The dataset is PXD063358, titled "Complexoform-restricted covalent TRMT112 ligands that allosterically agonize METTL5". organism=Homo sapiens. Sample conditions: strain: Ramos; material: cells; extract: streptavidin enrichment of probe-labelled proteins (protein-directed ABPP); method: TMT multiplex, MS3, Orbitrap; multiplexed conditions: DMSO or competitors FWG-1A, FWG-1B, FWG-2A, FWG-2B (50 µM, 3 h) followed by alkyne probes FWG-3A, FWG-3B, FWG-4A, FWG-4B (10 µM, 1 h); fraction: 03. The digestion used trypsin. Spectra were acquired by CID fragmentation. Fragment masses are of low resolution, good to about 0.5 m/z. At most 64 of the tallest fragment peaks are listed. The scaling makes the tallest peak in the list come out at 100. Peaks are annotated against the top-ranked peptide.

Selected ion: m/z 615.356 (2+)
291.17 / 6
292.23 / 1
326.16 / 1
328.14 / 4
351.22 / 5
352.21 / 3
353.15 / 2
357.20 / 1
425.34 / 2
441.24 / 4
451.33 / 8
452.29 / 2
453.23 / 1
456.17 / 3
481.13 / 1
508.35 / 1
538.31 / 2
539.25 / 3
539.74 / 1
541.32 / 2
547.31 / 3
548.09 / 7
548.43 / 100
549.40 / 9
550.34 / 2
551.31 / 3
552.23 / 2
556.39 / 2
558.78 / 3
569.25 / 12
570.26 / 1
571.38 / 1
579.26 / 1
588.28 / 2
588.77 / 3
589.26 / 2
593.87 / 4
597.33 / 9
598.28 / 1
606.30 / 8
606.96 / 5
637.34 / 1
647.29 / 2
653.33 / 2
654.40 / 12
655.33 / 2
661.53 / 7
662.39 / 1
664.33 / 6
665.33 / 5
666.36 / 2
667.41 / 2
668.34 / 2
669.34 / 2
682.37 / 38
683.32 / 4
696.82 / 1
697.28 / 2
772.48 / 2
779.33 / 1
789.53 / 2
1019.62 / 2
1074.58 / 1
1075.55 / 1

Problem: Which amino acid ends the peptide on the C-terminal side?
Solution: Residue: lysine (K).

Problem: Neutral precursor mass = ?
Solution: 1228.697 Da, from (m/z − 1.00728) × 2.

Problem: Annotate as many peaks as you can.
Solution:
- 441.24: b4
- 451.33: y1
- 452.29: y1 iso1
- 541.32: a5
- 548.43: y2
- 549.40: y2 iso1
- 551.31: b5-H2O
- 558.78: y7++
- 569.25: b5
- 570.26: b5 iso1
- 606.30: parent-H2O++
- 654.40: a6
- 661.53: y3
- 662.39: y3 iso1
- 664.33: b6-H2O
- 682.37: b6
- 683.32: b6 iso1
- 789.53: y4

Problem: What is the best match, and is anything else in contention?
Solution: LPDDQIPK[TMTpro], 0.99

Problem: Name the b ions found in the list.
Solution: b4, b5 and b6.